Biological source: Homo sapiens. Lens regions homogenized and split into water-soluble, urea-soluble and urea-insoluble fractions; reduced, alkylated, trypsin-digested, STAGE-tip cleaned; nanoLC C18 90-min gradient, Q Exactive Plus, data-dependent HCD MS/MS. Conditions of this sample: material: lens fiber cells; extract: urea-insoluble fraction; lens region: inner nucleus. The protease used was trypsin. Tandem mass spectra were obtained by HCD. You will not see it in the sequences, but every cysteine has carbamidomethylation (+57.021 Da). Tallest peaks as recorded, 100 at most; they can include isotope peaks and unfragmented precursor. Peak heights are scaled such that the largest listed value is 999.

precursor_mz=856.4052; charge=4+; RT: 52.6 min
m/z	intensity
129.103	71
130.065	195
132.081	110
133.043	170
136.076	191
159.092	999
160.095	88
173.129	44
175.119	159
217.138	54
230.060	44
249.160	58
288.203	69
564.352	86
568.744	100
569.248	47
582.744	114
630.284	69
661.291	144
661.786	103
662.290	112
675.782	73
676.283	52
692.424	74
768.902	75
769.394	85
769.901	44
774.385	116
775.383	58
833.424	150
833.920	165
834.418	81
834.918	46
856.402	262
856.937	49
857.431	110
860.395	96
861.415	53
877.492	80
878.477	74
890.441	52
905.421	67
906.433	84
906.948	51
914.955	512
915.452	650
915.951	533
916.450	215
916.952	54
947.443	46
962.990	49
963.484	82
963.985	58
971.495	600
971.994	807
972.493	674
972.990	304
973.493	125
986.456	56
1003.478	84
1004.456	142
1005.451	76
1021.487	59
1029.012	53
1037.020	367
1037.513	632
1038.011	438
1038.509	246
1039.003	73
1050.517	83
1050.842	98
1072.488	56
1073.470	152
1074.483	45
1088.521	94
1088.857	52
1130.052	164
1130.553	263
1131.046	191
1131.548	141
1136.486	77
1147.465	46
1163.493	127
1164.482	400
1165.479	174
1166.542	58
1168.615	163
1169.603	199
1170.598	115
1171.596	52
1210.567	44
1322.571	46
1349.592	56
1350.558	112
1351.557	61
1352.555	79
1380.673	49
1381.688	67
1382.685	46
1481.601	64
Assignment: CN[+0.9840]SIRVESGCWMLYERPN[+0.9840]YQGQQYLLR
Confidence in the match: 0.55
Other possibilities: CN[+0.9840]SIRVESGCWMLYERPNYQ[+0.9840]GQQYLLR (prob. 0.15); CN[+0.9840]SIRVESGCWMLYERPNYQGQ[+0.9840]QYLLR (prob. 0.15)
Species: Homo sapiens | Observed mass: 3421.592 Da
Interpreted peaks for the first candidate:
ion	m/z
y1	175.119
y2	288.203
y4	564.352
y7	877.492
y9	1168.615
y12²⁺	768.902
y13²⁺	833.424
y14²⁺	914.955
y15²⁺	971.495
y16²⁺	1037.020
y17²⁺	1130.052
b7	860.395
b9	1004.456
b10	1164.482
b10²⁺	582.744
b11	1350.558
b11²⁺	675.782
b12	1481.601
y14-NH3²⁺	906.433
y15-NH3²⁺	962.990
b10-NH3	1147.465
a1	133.043
a10	1136.486
a11	1322.571
parent⁴⁺	856.402
imm Y	136.076
imm W	159.092
imm W M+1	160.095
b11²⁺ M+1	676.283
y13²⁺ M+1	833.920
y13²⁺ M+2	834.418
y13²⁺ M+3	834.918
y14²⁺ M+1	915.452
y14²⁺ M+2	915.951
y14²⁺ M+3	916.450
y15-NH3²⁺ M+1	963.484
y15-NH3²⁺ M+2	963.985
y15²⁺ M+1	971.994
y15²⁺ M+2	972.493
y15²⁺ M+3	972.990
b9 M+1	1005.451
y16²⁺ M+1	1037.513
y16²⁺ M+2	1038.011
y16²⁺ M+3	1038.509
y17²⁺ M+1	1130.553
y17²⁺ M+2	1131.046
y17²⁺ M+3	1131.548
b10 M+1	1165.479
b11 M+1	1351.557
b11 M+2	1352.555